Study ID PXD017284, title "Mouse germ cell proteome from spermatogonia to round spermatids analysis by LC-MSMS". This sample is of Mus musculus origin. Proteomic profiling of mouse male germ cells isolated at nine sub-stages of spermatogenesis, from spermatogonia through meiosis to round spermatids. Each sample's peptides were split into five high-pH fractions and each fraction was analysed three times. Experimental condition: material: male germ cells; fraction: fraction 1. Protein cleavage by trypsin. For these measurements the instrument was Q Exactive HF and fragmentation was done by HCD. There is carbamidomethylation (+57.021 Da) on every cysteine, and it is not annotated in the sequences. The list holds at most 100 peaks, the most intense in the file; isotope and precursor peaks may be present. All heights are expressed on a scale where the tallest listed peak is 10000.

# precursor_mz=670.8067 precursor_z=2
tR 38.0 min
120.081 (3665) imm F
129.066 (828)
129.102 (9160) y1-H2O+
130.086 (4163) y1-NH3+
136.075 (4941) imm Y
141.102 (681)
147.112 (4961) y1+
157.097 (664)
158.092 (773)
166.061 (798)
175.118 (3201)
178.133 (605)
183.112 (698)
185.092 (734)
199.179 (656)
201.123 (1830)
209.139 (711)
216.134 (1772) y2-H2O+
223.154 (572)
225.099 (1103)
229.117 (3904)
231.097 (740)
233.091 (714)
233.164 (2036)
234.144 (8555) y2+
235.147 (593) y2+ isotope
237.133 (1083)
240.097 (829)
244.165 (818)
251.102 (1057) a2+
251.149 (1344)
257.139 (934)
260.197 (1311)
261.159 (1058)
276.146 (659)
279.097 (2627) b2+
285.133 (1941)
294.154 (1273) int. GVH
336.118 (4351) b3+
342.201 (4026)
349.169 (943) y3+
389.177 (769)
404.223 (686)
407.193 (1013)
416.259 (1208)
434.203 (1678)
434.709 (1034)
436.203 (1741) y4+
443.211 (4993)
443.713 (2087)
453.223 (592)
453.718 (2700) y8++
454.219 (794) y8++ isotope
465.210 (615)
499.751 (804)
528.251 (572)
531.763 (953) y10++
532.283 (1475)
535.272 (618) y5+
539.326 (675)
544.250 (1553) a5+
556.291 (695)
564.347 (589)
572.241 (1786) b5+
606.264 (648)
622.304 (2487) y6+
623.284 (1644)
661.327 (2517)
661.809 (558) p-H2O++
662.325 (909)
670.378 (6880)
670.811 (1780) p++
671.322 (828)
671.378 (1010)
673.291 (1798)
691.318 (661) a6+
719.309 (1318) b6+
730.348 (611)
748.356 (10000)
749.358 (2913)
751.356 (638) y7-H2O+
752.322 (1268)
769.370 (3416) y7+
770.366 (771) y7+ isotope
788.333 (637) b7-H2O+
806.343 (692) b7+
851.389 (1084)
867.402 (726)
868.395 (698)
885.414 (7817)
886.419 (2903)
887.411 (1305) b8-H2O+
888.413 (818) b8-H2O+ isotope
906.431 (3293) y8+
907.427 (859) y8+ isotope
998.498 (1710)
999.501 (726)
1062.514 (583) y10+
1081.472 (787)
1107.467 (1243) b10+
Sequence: YDGVHFSVSDSK
Est. probability: 0.99
Elemental formula: C59H85N15O21
Error: -4.2 ppm
Share of listed intensity explained: 44%
Bonds covered: 10 of 11
Protein match: Histone-lysine N-methyltransferase SETD1A (Setd1a, E9PYH6)
Residues: 42-53
Taxon: Mus musculus